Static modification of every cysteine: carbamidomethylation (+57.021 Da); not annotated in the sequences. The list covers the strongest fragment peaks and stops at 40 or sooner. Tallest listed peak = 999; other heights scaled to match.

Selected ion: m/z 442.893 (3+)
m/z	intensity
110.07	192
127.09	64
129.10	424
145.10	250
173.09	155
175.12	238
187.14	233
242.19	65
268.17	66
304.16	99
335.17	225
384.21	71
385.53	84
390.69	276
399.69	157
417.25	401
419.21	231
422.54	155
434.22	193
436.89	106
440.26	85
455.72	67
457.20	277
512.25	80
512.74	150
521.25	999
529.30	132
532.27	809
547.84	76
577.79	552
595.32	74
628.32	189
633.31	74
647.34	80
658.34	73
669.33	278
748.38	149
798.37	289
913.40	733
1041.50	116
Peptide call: ATLKDEHDLER (99%)
Modifications: none; Theoretical neutral mass: 1325.6575 Da; Intensity explained: 81%; Bonds covered: 10 of 10; From protein: Eukaryotic translation initiation factor 3 subunit C (NIP1, P32497); Cleavage: one end was not made by the enzyme; Residues the ladder does not order: none
Identified fragments: y1 175.12; y2 304.16; y3 417.25; y4 532.27; y5 669.33; y5^2+ 335.17; y6 798.37; y6^2+ 399.69; y7 913.40; y7^2+ 457.20; y8 1041.50; y8^2+ 521.25; y9^2+ 577.79; y9^3+ 385.53; y10^2+ 628.32; y10^3+ 419.21; b2 173.09; b5 529.30; b6 658.34; b8^2+ 455.72; y6-18^2+ 390.69; y8-18^2+ 512.25; y8-17^2+ 512.74; b3-18 268.17; a2 145.10; precursor-18^3+ 436.89; internal-LK 242.19; immonium H 110.07

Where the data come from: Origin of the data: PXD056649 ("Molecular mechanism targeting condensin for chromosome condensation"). Organism: Saccharomyces cerevisiae. Sample conditions: material: recombinant full-length Sgo1 with condensin holo-complex; treatment: BS3 crosslinking; extract: gel band, GluC then trypsin digest. Enzyme used for proteolysis: trypsin. Tandem mass spectra were obtained on Orbitrap Fusion Lumos.